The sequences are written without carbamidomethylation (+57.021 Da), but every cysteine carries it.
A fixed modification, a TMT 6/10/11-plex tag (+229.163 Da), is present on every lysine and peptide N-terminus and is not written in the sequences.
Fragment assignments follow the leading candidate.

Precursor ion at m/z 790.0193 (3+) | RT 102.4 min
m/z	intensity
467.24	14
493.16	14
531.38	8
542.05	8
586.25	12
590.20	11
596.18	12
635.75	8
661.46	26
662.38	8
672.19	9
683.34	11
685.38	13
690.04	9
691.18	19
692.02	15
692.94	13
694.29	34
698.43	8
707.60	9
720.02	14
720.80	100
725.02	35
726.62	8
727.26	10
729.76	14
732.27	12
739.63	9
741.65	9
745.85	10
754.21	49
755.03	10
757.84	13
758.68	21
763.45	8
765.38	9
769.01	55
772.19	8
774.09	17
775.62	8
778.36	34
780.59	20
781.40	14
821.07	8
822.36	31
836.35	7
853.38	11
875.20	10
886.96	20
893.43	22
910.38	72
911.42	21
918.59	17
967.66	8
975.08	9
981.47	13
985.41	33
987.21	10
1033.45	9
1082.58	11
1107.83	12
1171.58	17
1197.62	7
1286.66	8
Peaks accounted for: 467.24 y3, 596.18 y4, 725.02 y5, 853.38 y6, 910.38 y7, 981.47 y8, 1082.58 y9, 542.05 y9++, 1197.62 y10, 774.09 y12++, 691.18 b4, 985.41 b6, 1171.58 b7, 1286.66 b8, 694.29 b9++, 729.76 b10++, 758.68 b11++, 836.35 y6-NH3, 685.38 b9-H2O++, 720.80 b10-H2O++, 822.36 b5 or b12++, 886.96 b13++ or y14-H2O++, 911.42 y7 isotope
Candidate sequences:
1. SM[+15.9949]NIMYWDTAGQEEYER (0.90)
2. SMNIM[+15.9949]YWDTAGQEEYER (0.10)
The doubt is over which residue is modified.
Molecular formula: C99[13C]4H151N24[15N]O35S2 | Calculated mass: 2367.0350 Da | Precursor mass error: +0.4 ppm | Cleavages seen: 11 of 16 | Source protein: Ras-related small GTPase (PAPYR_9381, A0ABQ8UCN6) | Residues: 53-69 | Observed mass: 2367.036 Da | Order not fixed by the main ion series: S1-I4, Y15-R17

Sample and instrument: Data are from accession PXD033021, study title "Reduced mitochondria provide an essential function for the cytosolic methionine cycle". Organism(s): Paratrimastix pyriformis. Experimental condition: material: cells; tmt channels: differential centrifugation subcellular fractions (LOPIT). The peptides result from digestion with trypsin. Acquisition details: instrument Orbitrap Fusion, fragmentation CID. Expect fragment mass errors of up to 0.5 m/z.